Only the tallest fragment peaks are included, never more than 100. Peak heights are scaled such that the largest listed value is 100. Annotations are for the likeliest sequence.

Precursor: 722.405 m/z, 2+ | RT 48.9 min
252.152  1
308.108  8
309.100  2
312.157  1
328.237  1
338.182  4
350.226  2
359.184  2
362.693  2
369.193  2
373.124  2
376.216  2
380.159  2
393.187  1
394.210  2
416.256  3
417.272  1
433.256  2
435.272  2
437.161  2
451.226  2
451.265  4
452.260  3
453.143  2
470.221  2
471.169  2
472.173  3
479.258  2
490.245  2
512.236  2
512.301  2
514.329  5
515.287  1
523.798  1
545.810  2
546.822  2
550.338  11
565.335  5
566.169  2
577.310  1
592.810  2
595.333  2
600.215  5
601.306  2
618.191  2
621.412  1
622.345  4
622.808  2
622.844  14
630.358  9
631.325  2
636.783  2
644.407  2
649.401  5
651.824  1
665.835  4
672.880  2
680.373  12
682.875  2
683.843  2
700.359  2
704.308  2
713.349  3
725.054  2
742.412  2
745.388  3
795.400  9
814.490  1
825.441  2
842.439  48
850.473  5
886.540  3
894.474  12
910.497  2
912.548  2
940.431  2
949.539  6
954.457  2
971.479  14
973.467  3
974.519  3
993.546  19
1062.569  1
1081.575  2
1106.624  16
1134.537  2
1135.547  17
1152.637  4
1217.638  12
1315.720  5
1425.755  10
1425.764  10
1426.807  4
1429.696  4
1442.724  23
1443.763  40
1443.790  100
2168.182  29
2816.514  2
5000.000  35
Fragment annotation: b3 at 338.18 | b4-H2O at 433.26 | y3 at 435.27 | b4 at 451.27 | b5 at 550.34 | a6 at 621.41 | y11(2+) at 622.35 | b6 at 649.40 | y12(2+) at 672.88 | y6 at 680.37 | y7 at 795.40 | y8 at 894.47 | y9 at 993.55 | y10 at 1106.62 | parent at 1443.79
Suggested sequence: VTHLVVDSSAFIR
Posterior probability: 0.99
Molecular formula: C65H106N18O19 | Matched intensity: 32% | Backbone bonds with an ion: 8 of 12 | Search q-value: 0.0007 | From protein: Uncharacterized protein (EDS130_LOCUS4194, A0A813RZD7) | Stretches of unproven order: S8-A10, F11-R13
Likely also present: FC(+57.02)YEPDDVIQR (2+, m/z 721.33): b2 at 308.11 | b3 at 471.17 | b4 at 600.22 | y5 at 630.36 | y6 at 745.39 | y7 at 842.44 | y8 at 971.48 | y9 at 1134.54

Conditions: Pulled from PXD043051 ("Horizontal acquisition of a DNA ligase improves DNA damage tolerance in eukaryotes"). Source species: Adineta vaga. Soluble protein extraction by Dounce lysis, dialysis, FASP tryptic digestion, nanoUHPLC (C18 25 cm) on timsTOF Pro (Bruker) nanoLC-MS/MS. Digest: trypsin. Instrument of acquisition: timsTOF Pro.